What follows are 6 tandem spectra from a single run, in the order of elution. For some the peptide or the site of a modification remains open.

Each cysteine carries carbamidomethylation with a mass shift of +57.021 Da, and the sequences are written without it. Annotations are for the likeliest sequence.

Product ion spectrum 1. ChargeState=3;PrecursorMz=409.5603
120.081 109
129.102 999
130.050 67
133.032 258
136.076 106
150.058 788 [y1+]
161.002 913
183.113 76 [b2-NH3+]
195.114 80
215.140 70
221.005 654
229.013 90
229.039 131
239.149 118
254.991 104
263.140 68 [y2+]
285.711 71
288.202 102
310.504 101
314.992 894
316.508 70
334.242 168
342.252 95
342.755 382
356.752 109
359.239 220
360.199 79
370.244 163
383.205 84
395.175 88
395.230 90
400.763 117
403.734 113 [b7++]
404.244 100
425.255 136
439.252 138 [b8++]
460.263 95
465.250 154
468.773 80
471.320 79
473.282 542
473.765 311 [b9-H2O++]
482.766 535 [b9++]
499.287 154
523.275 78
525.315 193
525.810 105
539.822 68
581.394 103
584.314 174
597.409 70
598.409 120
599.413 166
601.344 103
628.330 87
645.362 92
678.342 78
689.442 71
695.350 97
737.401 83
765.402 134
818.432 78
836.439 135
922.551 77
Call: KAIEARHASLM, probable, 90%
Mods: none
Molecular formula: C52H91N17O15S
From protein: Spectrin alpha chain, non-erythrocytic 1 (SPTAN1, Q13813)

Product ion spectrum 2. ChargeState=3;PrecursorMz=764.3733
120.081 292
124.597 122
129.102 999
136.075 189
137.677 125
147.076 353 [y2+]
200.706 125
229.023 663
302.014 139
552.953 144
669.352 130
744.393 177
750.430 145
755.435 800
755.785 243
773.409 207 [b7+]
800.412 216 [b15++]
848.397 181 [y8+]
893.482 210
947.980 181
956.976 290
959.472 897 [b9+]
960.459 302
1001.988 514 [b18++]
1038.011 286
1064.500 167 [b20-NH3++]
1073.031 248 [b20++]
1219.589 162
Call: KVISDTEADIGSNLRWGCAAAG, probable, 90%
Mods: only the fixed ones
Molecular formula: C96H155N29O34S
From protein: Contactin-2 (CNTN2, Q02246)

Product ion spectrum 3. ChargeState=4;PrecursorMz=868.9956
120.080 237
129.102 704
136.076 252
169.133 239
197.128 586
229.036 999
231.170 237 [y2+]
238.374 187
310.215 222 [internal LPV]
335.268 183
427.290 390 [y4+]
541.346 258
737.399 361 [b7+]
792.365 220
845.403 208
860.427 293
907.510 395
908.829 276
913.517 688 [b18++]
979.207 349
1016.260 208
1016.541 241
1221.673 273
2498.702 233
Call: KVHDSAVVAPVKNQGPVVPESVKNQDPILPVLV, possible, 60%

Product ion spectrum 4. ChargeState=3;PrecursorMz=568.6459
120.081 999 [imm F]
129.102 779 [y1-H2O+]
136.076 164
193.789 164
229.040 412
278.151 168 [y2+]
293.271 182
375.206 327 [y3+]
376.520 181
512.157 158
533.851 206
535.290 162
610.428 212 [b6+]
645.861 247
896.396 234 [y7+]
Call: KILALAPTFEMNPMK, probable, 90%
Mods: none
Molecular formula: C78H130N18O20S2
From protein: Contactin-1 (CNTN1, Q12860)

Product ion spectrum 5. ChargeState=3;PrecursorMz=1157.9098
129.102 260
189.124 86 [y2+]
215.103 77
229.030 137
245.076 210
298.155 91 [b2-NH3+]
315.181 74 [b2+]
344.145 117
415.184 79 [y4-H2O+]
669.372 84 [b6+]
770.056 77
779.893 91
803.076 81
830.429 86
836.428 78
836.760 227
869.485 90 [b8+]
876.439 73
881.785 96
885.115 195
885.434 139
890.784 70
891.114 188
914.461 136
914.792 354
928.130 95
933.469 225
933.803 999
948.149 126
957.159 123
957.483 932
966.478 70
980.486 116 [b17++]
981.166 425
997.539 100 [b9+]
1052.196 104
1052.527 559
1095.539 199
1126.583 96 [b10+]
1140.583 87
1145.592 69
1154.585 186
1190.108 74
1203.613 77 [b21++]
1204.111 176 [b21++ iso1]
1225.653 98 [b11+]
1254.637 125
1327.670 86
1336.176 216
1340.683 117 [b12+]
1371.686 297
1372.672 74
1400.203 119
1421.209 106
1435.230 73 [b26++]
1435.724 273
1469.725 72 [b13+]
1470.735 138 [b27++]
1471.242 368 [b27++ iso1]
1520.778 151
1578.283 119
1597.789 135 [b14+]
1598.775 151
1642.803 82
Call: KWSGPLSLQEVDEQPQHPLHVTYAGAAVDELG, probable, 90%
Mods: none
Molecular formula: C155H235N41O50
From protein: Phosphatidylethanolamine-binding protein 1 (PEBP1, P30086)

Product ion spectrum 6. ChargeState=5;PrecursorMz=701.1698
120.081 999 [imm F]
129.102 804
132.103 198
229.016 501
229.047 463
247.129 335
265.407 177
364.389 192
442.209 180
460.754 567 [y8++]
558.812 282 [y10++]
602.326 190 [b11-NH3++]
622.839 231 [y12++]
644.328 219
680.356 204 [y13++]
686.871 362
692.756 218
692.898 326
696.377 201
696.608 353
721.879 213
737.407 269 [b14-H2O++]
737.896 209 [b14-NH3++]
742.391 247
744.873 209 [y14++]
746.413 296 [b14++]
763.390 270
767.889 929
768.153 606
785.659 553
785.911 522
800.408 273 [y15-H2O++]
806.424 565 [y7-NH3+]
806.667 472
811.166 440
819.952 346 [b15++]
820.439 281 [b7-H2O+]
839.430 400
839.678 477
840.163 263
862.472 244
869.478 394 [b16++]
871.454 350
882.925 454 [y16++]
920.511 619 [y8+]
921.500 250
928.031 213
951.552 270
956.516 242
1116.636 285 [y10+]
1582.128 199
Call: KHKSEVEIPATVTAFVFEEDGAPVPALRQHAQ, probable, 90%
Mods: none
Molecular formula: C157H245N43O48
From protein: Beta-adducin (ADD2, P35612)

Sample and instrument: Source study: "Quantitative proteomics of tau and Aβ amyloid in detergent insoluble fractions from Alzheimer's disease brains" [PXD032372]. Species sampled: Homo sapiens. The sample: material: frontal cortex; clinical group: Alzheimer's disease. Digestion enzyme: Lys-N. Run on Orbitrap Eclipse, fragmented with HCD.